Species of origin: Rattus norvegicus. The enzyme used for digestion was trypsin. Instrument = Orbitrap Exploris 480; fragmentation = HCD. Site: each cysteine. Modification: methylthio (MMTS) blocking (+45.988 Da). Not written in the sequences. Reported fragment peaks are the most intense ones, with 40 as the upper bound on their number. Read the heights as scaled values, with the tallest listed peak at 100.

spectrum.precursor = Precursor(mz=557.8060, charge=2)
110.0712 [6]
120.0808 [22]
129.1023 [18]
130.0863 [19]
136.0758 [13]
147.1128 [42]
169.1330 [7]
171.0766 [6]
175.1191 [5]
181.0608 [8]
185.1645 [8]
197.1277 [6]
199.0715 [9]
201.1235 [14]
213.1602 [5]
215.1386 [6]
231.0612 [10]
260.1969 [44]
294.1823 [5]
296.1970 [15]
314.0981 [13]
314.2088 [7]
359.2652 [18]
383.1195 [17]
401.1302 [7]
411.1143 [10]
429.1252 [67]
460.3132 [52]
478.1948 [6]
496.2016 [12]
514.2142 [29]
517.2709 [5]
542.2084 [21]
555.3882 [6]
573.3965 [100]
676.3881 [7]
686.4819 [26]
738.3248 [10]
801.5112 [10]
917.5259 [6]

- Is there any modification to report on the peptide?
  Yes. Modification entry: cyclisation to pyroglutamate on the N-terminus.

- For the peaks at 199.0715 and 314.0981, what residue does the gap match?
  The observed gap, 115.0266, agrees with the residue mass of aspartate (D), 115.0269.

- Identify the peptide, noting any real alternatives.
  [-17.0265]-QSDDILTVLK
Est. probability: 0.99

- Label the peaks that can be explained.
  y1 = 147.1128, y2 = 260.1969, y3 = 359.2652, y4 = 460.3132, y5 = 573.3965, y6 = 686.4819, y7 = 801.5112, b2 = 199.0715, b3 = 314.0981, b4 = 429.1252, b5 = 542.2084, y1-H2O = 129.1023, y1-NH3 = 130.0863, y5-H2O = 555.3882, b2-H2O = 181.0608, b4-H2O = 411.1143, b7-H2O = 738.3248, a2 = 171.0766, a4 = 401.1302, a5 = 514.2142, internal VL-CO = 185.1645, internal LT-H2O = 197.1277, internal TV = 201.1235, internal VL = 213.1602, internal LT = 215.1386, internal DD = 231.0612, internal LTV-H2O = 296.1970, internal LTV = 314.2088

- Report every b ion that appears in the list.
  b2, b3, b4 and b5.

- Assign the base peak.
  m/z: 573.3965 | Ion: y5 | Description: the last 5 residues (LTVLK), charge 1+

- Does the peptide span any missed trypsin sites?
  Count: 0.

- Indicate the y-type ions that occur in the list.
  y1, y2, y3, y4, y5, y6 and y7.